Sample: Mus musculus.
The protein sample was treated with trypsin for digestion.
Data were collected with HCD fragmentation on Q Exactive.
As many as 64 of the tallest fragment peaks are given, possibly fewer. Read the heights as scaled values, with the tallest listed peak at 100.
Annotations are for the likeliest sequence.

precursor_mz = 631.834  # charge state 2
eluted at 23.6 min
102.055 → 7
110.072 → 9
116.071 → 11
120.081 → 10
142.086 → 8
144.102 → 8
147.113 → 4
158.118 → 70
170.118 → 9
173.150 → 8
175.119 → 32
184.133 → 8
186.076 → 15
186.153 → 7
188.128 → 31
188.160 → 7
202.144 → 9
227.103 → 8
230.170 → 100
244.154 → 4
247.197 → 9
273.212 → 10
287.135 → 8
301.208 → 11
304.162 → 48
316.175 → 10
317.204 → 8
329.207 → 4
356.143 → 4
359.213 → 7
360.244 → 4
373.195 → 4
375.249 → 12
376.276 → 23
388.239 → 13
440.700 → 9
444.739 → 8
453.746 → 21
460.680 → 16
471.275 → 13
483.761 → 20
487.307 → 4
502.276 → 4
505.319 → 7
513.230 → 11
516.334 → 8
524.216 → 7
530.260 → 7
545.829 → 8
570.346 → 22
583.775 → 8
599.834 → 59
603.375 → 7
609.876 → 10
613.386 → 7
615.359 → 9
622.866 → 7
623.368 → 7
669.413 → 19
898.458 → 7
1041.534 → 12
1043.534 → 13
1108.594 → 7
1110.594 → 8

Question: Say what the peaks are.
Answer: 175.119 = y(1) +R, 304.162 = y(2) +E, 530.260 = y(4) +PE, 301.208 = b(1) +(tmt)-A, 388.239 = b(2) +S, 287.135 = y(2)-17, 513.230 = y(4)-17, 898.458 = y(8)-64, 471.275 = b(3)-64, 570.346 = b(4)-64, 669.413 = b(5)-64, 273.212 = a(1), 360.244 = a(2), 599.834 = parent-64^2+, 102.055 = imm E, 230.170 = tag ion

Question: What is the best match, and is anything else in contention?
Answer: (tmt)-ASM(ox)VVPEER (0.98)

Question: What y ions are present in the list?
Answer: y1, y2 and y4.

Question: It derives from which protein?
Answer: DNA repair endonuclease XPF (Ercc4, Q9QZD4), residues 639 to 647.

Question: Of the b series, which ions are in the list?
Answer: b1 and b2.